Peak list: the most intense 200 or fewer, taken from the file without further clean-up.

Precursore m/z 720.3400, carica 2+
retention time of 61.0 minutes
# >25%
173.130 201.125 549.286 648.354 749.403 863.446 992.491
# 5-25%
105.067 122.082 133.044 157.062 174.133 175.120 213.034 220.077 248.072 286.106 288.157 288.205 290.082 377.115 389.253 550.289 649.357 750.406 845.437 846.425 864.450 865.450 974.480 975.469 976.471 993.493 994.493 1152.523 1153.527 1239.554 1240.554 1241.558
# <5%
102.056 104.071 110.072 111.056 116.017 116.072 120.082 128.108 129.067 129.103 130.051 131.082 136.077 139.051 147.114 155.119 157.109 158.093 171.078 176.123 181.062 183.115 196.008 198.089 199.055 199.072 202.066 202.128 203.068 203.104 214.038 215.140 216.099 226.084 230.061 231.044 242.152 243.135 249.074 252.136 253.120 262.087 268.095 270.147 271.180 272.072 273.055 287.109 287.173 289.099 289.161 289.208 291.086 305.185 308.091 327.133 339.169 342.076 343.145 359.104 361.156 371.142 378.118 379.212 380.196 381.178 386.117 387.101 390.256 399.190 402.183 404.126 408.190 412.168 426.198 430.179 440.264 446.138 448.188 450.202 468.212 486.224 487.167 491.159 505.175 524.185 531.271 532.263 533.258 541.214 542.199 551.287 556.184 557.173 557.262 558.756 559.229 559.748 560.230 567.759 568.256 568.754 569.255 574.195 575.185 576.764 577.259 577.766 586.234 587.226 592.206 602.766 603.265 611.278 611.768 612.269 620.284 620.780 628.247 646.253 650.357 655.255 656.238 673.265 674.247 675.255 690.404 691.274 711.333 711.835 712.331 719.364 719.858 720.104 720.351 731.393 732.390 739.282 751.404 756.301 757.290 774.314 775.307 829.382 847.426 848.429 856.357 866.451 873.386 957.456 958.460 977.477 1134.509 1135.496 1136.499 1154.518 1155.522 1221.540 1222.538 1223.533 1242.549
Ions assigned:
102.056,imm. E
133.044,imm. C(cam)
157.109,y1-18
158.093,y1-17
173.130,a2
174.133,a2+i
175.120,y1
176.123,y1+i
183.115,b2-18
198.089,NT-18 internal
201.125,b2
202.128,b2+i
215.140,TL internal
216.099,NT internal
220.077,SC(+57.02)-28 internal
230.061,SC(+57.02)-18 internal
248.072,SC(+57.02) internal
249.074,SC(+57.02) internal+i
262.087,C(+57.02)T internal
270.147,b3-18
271.180,y2-17
272.072,C(+57.02)E-18 internal
288.157,b3
288.205,y2
289.161,b3+i
289.208,y2+i
290.082,C(+57.02)E internal
291.086,C(+57.02)E internal+i
343.145,LSC(+57.02)-18 internal
359.104,SC(+57.02)E-18 internal
361.156,LSC(+57.02) internal
377.115,SC(+57.02)E internal
378.118,SC(+57.02)E internal+i
386.117,C(+57.02)EN-18 internal
389.253,y3
390.256,y3+i
404.126,C(+57.02)EN internal
430.179,b4-18
448.188,b4
491.159,SC(+57.02)EN internal
505.175,C(+57.02)ENT internal
531.271,y4-18
532.263,y4-17
549.286,y4
550.289,y4+i
551.287,y4+2i
567.759,y9-18(2+)
568.256,y9-17(2+)
568.754,y9-17(2+)+i
569.255,y9-17(2+)+2i
576.764,y9(2+)
611.278,y10-18(2+)
611.768,y10-17(2+)
612.269,y10-17(2+)+i
620.284,y10(2+)
620.780,y10(2+)+i
648.354,y5
649.357,y5+i
650.357,y5+2i
673.265,b6-18
674.247,b6-17
675.255,b6-17+i
691.274,b6
711.333,precursor-18(2+)
711.835,precursor-18(2+)+i
712.331,precursor-18(2+)+2i
731.393,y6-18
732.390,y6-18+i
749.403,y6
750.406,y6+i
751.404,y6+2i
774.314,b7-18
845.437,y7-18
846.425,y7-17
847.426,y7-17+i
848.429,y7-17+2i
863.446,y7
864.450,y7+i
865.450,y7+2i
866.451,y7+3i
873.386,b8-18
974.480,y8-18
975.469,y8-17
976.471,y8-17+i
977.477,y8-17+2i
992.491,y8
993.493,y8+i
994.493,y8+2i
1134.509,y9-18
1135.496,y9-17
1136.499,y9-17+i
1152.523,y9
1153.527,y9+i
1221.540,y10-18
1222.538,y10-17
1223.533,y10-17+i
1239.554,y10
1240.554,y10+i
1241.558,y10+2i
Shortlist:
1) SLSC(+57.02)ENTVC(+57.02)TLR	very high, 99%
Calculated monoisotopic mass: 1438.6544 Da | Error: +7.6 ppm | Intensity explained: 81% | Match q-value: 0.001 | Protein match: Microplusin preprotein-like (Q4PMP5) | Residues: 69-80 | Species: Ixodes scapularis | Observed mass: 1438.665 Da | Termini: one end was not made by the enzyme

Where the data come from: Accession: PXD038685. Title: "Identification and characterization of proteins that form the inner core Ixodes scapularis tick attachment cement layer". Species listed for the study: Ixodes scapularis and Oryctolagus cuniculus. Recorded for this sample: extract: urea protein extract, trypsin digest. Cleaved with trypsin. Instrument: Q Exactive HF.